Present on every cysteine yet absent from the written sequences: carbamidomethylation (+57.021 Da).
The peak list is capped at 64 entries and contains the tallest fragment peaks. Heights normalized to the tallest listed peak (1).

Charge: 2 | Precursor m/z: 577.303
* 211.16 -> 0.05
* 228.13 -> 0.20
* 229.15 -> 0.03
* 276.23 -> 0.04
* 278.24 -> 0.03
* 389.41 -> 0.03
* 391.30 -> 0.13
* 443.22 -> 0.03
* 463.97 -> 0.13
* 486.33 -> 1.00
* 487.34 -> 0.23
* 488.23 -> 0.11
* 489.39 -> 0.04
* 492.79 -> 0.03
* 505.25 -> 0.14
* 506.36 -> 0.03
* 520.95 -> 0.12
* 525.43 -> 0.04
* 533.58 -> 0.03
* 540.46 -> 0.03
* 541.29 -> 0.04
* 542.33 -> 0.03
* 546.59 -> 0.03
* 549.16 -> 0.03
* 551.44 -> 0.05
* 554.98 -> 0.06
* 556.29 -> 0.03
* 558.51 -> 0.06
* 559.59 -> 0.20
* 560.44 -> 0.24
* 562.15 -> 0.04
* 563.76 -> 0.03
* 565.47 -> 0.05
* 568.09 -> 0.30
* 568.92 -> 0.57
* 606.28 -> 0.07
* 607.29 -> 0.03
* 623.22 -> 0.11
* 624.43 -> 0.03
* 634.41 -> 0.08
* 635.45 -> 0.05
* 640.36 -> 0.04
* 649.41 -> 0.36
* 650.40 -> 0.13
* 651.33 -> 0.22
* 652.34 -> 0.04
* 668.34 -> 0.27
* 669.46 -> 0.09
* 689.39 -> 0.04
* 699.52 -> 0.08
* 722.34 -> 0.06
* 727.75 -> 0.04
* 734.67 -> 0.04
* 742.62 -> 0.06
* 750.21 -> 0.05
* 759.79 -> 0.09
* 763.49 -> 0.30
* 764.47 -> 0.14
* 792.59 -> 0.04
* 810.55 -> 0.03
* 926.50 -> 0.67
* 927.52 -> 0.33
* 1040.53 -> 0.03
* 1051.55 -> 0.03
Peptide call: LNYNYPLTR, 0.99
Chemical formula: C53H80N14O15
Monoisotopic mass: 1152.5928 Da
Explained intensity: 65%
Bonds covered: 7 of 8
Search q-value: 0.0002
Neutral mass: 1152.591 Da
Order taken from the database: T8-R9
Identified fragments:
m/z 211.16: b2-NH3
m/z 228.13: b2
m/z 276.23: y2
m/z 389.41: y3
m/z 391.30: b3
m/z 463.97: y7^2+
m/z 486.33: y4
m/z 487.34: y4 M+1
m/z 505.25: b4
m/z 506.36: b4 M+1
m/z 520.95: y8^2+
m/z 568.09: parent-H2O^2+
m/z 640.36: a5
m/z 649.41: y5
m/z 650.40: y5 M+1
m/z 651.33: b5-NH3
m/z 652.34: b5-NH3 M+1
m/z 668.34: b5
m/z 669.46: b5 M+1
m/z 763.49: y6
m/z 764.47: y6 M+1
m/z 926.50: y7
m/z 927.52: y7 M+1
m/z 1040.53: y8

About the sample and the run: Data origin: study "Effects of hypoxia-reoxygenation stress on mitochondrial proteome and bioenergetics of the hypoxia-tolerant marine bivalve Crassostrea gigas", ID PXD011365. The sample was sourced from Magallana gigas. Conditions of this sample: material: gill mitochondria; extract: phosphoprotein-enriched mitochondrial proteins. Digested with trypsin. MS2 resolution: low (0.5 m/z tolerance).